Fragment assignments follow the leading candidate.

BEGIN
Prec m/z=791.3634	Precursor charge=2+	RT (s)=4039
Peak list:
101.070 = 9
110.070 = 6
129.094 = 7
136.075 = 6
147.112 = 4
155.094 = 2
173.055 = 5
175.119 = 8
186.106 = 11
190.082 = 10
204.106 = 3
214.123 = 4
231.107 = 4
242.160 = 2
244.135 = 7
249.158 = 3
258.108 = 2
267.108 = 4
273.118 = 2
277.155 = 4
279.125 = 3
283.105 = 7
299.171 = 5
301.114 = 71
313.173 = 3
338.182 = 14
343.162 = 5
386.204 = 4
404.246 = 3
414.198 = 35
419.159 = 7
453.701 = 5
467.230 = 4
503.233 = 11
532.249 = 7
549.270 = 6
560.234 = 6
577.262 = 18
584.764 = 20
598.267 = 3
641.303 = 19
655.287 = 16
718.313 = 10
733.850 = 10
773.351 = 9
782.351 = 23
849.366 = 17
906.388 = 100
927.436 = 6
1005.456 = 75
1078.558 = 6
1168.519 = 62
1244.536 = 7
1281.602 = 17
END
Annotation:
| m/z | ion |
|---|---|
| 175.119 | y1+ +R |
| 338.182 | y2+ +Y |
| 598.267 | y4+ +ME |
| 655.287 | y5+ +G |
| 849.366 | y7+ +GH |
| 906.388 | y8+ +G |
| 453.701 | y8++ |
| 1005.456 | y9+ +V |
| 503.233 | y9++ |
| 1168.519 | y10+ +Y |
| 584.764 | y10++ |
| 1281.602 | y11+ +L |
| 641.303 | y11++ |
| 733.850 | y13++ +GQ |
| 173.055 | b2+ +DG |
| 301.114 | b3+ +Q |
| 414.198 | b4+ +L |
| 577.262 | b5+ +Y |
| 927.436 | b9+ |
| 1244.536 | b12+ +GME |
| 283.105 | b3-H2O+ |
| 560.234 | b5-NH3+ |
| 773.351 | b8-NH3+ |
| 273.118 | a3+ |
| 386.204 | a4+ |
| 549.270 | a5+ |
| 782.351 | precursor-H2O++ |
| 249.158 | LY-CO internal |
| 277.155 | LY internal |
| 299.171 | GQL internal |
| 101.070 | immonium Q |
| 110.070 | immonium H |
| 136.075 | immonium Y |
Likeliest peptide: DGQLYVGGHGMEYR
Conf.: very likely, 90%
Also possible: none
Calculated monoisotopic mass: 1580.7042 Da
Precursor mass error: +5.1 ppm
Bonds covered: 11 of 13
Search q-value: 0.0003
From protein: Apyrase-4 (apy-4, G4WZY0)
Residues: 153-166
Organism: Heligmosomoides polygyrus

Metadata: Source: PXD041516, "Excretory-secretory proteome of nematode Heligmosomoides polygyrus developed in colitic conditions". Organism: Heligmosomoides polygyrus bakeri. The study compares the excretory-secretory proteins of Heligmosomoides polygyrus bakeri fourth-stage larvae, males and females, that developed in mice with dextran sulphate sodium-induced colitis or in untreated control mice. Larvae were collected six days after infection, cultured by sex, and their secreted proteins identified by LC-MS/MS. Sample details: material: excretory-secretory products; time: L4 stage (6 days post infection). The peptides result from digestion with trypsin. Run on LTQ Orbitrap Elite.